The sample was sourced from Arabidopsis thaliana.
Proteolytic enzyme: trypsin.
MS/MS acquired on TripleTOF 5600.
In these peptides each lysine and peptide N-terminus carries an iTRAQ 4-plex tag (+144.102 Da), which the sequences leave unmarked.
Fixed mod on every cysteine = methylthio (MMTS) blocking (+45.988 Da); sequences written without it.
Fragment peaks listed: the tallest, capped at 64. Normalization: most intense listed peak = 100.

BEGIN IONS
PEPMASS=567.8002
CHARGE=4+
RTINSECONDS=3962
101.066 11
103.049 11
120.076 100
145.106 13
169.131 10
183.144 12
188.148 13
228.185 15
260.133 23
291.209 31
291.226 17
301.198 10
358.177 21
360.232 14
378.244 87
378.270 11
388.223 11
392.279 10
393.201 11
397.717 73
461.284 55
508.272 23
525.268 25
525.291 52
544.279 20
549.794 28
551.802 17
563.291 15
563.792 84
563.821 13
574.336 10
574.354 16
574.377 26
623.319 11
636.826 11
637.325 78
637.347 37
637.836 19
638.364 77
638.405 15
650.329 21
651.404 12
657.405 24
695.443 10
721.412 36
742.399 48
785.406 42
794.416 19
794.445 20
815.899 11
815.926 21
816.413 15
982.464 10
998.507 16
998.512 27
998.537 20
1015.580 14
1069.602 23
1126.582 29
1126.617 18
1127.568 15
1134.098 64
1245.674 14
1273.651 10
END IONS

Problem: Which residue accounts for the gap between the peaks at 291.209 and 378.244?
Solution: Here the gap is 87.035, a match for serine (S) with its residue mass of 87.032.

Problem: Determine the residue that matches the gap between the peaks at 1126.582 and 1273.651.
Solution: The gap is 147.069, which matches phenylalanine (F), residue mass 147.068.

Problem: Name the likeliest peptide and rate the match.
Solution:
1) DKFDFGQFPIM(+15.99)LM(+15.99)SK [near certain, 99%]

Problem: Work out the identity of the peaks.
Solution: 260.133 [b1], 291.209 [y1], 358.177 [PIM(+15.99) internal], 360.232 [y2-H2O], 378.244 [y2], 393.201 [y5++], 397.717 [b4++], 461.284 [y3-CH4SO], 525.291 [y3], 551.802 [p-CH4SO++++], 563.291 [p-H2O++++], 563.792 [b7++], 637.325 [b8++], 638.364 [y4], 651.404 [a3], 742.399 [b10++], 785.406 [y5], 794.416 [b4], 815.899 [b11++], 998.512 [b6], 1126.582 [b7], 1273.651 [b8]

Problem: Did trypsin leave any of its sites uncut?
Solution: Yes, 1: after K2.